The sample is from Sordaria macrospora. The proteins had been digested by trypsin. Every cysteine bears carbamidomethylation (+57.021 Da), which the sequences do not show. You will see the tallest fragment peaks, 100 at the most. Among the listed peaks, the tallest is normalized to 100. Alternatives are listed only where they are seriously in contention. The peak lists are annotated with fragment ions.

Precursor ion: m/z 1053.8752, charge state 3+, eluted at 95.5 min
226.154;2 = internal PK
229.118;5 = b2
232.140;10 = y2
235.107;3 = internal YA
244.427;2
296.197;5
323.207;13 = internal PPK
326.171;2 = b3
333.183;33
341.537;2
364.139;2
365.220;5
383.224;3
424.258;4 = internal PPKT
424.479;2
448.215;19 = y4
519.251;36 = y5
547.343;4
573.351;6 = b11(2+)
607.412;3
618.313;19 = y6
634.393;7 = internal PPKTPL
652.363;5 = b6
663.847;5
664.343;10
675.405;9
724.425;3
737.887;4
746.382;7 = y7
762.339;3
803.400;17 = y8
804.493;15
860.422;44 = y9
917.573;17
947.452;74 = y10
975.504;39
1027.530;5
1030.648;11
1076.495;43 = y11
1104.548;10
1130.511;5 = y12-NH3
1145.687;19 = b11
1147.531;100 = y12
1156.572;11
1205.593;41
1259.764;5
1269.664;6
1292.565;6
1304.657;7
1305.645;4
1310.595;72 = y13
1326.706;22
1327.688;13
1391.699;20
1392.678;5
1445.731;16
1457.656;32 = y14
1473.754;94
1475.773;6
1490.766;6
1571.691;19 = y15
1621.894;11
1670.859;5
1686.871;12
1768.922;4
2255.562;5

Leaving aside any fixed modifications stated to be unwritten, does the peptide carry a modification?
Modifications to report: none.

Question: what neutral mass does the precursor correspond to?
Subtract 1.00728 from the m/z and multiply the result by 3: 3158.604 Da.

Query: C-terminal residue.
Arginine (R).

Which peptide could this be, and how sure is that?
  DLPPKTPLGLLLDNTNFYAESGGQVADTGR (99%)